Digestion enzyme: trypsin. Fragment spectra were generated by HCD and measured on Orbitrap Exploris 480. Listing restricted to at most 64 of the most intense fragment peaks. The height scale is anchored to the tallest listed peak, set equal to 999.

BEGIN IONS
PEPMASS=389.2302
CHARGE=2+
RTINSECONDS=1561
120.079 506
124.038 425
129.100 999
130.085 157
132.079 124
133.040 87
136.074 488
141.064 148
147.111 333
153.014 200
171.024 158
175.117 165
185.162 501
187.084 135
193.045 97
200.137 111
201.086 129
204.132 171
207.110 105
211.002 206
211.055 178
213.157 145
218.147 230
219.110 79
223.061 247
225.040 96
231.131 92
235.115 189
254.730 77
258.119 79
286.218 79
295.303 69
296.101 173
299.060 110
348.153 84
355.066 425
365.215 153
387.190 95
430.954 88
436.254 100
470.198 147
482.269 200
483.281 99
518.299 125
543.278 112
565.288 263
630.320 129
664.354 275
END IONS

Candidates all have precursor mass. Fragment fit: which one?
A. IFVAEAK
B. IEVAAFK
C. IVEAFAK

Option C. Totals of matched b and y ions: 3 for A, 4 for B and 7 for C.

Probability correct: 0.99
Peak identities:
120.079	imm F
129.100	y_1-H2O
130.085	y_1-NH3
147.111	y_1
185.162	a_2
200.137	y_2-H2O
213.157	b_2
218.147	y_2
348.153	internal-EAF
365.215	y_3
436.254	y_4
565.288	y_5
664.354	y_6